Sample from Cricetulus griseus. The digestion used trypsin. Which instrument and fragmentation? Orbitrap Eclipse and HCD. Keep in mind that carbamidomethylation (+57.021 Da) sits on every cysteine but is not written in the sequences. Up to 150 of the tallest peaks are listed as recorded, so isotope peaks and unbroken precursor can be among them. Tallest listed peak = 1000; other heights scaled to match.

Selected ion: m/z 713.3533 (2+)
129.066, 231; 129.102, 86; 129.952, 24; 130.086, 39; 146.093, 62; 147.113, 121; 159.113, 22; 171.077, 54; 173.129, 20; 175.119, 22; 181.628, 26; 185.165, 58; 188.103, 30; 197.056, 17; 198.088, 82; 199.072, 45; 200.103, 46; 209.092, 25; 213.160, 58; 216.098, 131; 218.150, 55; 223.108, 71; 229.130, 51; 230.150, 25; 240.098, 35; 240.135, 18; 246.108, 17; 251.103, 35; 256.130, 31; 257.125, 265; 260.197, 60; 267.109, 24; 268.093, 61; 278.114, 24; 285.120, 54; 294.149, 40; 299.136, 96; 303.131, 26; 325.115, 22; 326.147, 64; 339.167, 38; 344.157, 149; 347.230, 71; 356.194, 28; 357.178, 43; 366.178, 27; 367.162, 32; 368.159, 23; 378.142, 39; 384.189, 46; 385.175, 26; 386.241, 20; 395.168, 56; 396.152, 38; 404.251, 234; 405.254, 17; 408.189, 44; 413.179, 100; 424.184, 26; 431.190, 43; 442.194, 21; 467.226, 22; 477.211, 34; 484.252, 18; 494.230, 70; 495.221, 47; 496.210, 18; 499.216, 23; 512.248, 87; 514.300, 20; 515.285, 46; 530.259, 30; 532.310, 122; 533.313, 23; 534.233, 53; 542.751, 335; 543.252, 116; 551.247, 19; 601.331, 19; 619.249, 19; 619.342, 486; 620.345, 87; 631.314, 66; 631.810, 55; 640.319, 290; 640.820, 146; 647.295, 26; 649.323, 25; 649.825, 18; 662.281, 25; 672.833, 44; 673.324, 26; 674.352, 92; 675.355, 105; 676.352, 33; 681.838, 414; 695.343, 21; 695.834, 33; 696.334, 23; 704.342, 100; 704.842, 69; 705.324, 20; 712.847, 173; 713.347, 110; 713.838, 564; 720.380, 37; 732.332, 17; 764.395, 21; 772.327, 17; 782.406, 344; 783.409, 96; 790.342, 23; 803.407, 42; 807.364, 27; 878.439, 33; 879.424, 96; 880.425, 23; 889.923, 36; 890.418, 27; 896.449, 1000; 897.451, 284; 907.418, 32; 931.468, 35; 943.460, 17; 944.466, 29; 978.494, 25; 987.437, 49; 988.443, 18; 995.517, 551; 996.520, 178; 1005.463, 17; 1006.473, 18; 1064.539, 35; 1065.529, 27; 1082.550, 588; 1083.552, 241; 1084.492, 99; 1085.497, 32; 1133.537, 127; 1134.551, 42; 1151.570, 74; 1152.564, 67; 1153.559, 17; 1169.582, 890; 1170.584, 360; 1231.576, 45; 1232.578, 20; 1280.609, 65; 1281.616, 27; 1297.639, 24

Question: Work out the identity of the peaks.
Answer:
| m/z | ion |
|---|---|
| 147.113 | y1 |
| 260.197 | y2 |
| 347.230 | y3 |
| 404.251 | y4 |
| 532.310 | y5 |
| 619.342 | y6 |
| 782.406 | y7 |
| 896.449 | y8 |
| 995.517 | y9 |
| 1082.550 | y10 |
| 1169.582 | y11 |
| 1297.639 | y12 |
| 649.323 | y12^2+ |
| 129.066 | b2 |
| 257.125 | b3 |
| 344.157 | b4 |
| 431.190 | b5 |
| 530.259 | b6 |
| 807.364 | b8 |
| 129.102 | y1-18 |
| 130.086 | y1-17 |
| 386.241 | y4-18 |
| 514.300 | y5-18 |
| 515.285 | y5-17 |
| 601.331 | y6-18 |
| 764.395 | y7-18 |
| 878.439 | y8-18 |
| 879.424 | y8-17 |
| 978.494 | y9-17 |
| 1064.539 | y10-18 |
| 1065.529 | y10-17 |
| 1151.570 | y11-18 |
| 1280.609 | y12-17 |
| 640.319 | y12-18^2+ |
| 240.098 | b3-17 |
| 326.147 | b4-18 |
| 413.179 | b5-18 |
| 512.248 | b6-18 |
| 790.342 | b8-17 |
| 229.130 | a3 |
| 704.342 | prec-18^2+ |
| 188.103 | int. QS-28 |
| 198.088 | int. QS-18 |
| 200.103 | int. AQ |
| 216.098 | int. QS |
| 223.108 | int. YS-28 |
| 251.103 | int. YS |
| 278.114 | int. NY |
| 285.120 | int. QSS-18 |
| 303.131 | int. QSS |
| 405.254 | y4 isotope |
| 533.313 | y5 isotope |
| 620.345 | y6 isotope |
| 640.820 | y12-18^2+ isotope |
| 649.825 | y12^2+ isotope |
| 704.842 | prec-18^2+ isotope |
| 783.409 | y7 isotope |
| 880.425 | y8-17 isotope |
| 897.451 | y8 isotope |
| 996.520 | y9 isotope |
| 1083.552 | y10 isotope |
| 1152.564 | y11-18 isotope |
| 1153.559 | y11-18 2nd isotope |
| 1170.584 | y11 isotope |
| 1281.616 | y12-17 isotope |

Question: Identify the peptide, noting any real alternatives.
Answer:
1. GAQSSVNYSQGSLK (0.99)

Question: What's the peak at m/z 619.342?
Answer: m/z 619.342 is y6: the last 6 residues (SQGSLK), charge 1+.

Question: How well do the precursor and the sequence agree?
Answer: The m/z calculates to 713.3521, so the error is +1.7 ppm.